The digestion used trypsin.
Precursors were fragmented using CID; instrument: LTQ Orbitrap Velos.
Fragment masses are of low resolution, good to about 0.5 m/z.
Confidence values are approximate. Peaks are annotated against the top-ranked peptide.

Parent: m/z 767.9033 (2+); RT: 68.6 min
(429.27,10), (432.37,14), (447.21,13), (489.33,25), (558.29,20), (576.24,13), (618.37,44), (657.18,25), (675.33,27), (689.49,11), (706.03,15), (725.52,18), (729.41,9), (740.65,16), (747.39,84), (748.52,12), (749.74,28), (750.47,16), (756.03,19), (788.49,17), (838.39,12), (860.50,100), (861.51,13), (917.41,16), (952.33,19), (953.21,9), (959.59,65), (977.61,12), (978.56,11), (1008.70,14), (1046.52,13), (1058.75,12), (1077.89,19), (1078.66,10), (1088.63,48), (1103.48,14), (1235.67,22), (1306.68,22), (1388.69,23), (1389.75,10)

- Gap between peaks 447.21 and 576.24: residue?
  The step is 129.03; glutamate (E) has residue mass 129.04 and matches it.

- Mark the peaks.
  860.50 (y8), 747.39 (y7), 959.59 (y9), 1088.63 (y10), 618.37 (y6), 675.33 (b6), 489.33 (y5), 1388.69 (b13), 1306.68 (y12), 1235.67 (y11), 558.29 (b5-H2O), 788.49 (b7), 917.41 (b8), 1103.48 (b10), 432.37 (y4), 576.24 (b5), 1046.52 (b9), 861.51 (y8 isotope), 447.21 (b4), 748.52 (y7 isotope), 1389.75 (b13 isotope), 429.27 (b4-H2O), 729.41 (y7-H2O)

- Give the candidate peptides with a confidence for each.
  1. EVAFEVLEEGTALK (prob. 0.99)

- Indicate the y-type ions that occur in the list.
  y4, y5, y6, y7, y8, y9, y10, y11 and y12.

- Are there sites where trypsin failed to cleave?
  Zero missed sites.

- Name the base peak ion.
  m/z 860.50 is assigned as y8, that is, the last 8 residues (LEEGTALK), charge 1+.